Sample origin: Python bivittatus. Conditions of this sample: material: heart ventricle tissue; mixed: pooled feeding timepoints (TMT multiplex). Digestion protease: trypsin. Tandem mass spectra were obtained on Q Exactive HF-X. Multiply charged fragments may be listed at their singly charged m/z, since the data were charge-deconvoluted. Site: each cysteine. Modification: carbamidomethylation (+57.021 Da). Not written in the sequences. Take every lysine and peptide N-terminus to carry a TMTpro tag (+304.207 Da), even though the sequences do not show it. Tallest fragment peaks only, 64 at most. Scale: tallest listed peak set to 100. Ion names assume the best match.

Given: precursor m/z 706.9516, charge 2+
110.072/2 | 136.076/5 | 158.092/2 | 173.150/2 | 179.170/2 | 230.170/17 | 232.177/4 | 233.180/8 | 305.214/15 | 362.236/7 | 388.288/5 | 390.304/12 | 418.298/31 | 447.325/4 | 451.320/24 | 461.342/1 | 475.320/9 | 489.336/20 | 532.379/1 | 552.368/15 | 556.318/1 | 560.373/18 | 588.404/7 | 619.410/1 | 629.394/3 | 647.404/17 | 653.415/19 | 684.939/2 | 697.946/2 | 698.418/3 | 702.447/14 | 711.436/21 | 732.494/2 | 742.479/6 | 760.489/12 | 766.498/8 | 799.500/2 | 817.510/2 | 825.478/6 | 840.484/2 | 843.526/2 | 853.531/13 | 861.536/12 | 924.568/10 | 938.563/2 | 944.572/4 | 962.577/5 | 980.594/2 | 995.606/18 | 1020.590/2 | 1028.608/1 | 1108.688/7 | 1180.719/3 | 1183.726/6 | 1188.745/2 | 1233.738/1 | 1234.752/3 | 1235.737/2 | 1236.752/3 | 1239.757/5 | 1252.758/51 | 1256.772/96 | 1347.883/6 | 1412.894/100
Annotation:
y1	451.320
y2	552.368
y3	653.415
y4	766.498
y5	853.531
y6	924.568
y7	995.606
b1	418.298
b2	489.336
b3	560.373
b4	647.404
b5	760.489
b6	861.536
b7	962.577
b4-H2O	629.394
b5-H2O	742.479
b6-H2O	843.526
b7-H2O	944.572
a1	390.304
a2	461.342
a3	532.379
a4	619.410
a5	732.494
precursor-H2O²⁺	697.946
precursor	1412.894
whole tag	305.214
Proposed peptides: {"LAASLTTK": 0.99}
Mods: only the fixed ones | Elemental formula: C51[13C]14H115N11[15N]4O18 | Theoretical neutral mass: 1411.8896 Da | Mass error: -0.6 ppm | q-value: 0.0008 | From protein: Cytochrome b-c1 complex subunit 2, mitochondrial (LOC103062051, A0A9F5IWR1) | Residues: 86-93 | Taxon: Python bivittatus